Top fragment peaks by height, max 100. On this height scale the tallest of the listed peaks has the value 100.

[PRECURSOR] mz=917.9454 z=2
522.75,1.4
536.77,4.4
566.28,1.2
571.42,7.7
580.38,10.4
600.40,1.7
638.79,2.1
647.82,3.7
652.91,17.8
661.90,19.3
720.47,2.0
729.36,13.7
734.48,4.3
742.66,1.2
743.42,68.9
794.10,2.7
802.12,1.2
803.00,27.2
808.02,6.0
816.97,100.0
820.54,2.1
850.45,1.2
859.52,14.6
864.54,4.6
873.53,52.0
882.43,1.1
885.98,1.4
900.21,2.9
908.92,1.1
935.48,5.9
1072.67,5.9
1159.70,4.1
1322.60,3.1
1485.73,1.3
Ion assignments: 600.40 (b3 +[TMT6plex]-LQE); 820.54 (b5 +GY); 935.48 (b6 +D); 1072.67 (b7 +H); 536.77 (b7++); 1159.70 (b8 +S); 580.38 (b8++); 1322.60 (b9 +Y); 661.90 (b9++); 1485.73 (b10 +Y); 743.42 (b10++); 816.97 (b11++ +F); 873.53 (b12++ +I); 882.43 (y7-H2O); 652.91 (b9-H2O++)
Assignment: [TMT6plex]-LQEGYDHSYYFIA [very high]
Precursor mass error: -0.8 ppm
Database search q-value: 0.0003
Protein's organism: Homo sapiens
Observed mass: 1833.876 Da
Residues the ladder does not order: L1-E3, G4-Y5

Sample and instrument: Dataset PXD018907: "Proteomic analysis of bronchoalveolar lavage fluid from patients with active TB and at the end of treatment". Species of origin: Homo sapiens. Experimental condition: material: bronchoalveolar lavage fluid supernatant; mixed groups: active TB pretreatment and end of treatment in one TMT set; extract: albumin and IgG depleted, C18 StageTip fractionated peptides; fraction: fraction 3. Peptides were produced with trypsin as the protease. Fragmentation: CID; instrument: Orbitrap Fusion Lumos. Fragments were measured at unit resolution, so match them within 0.5 m/z.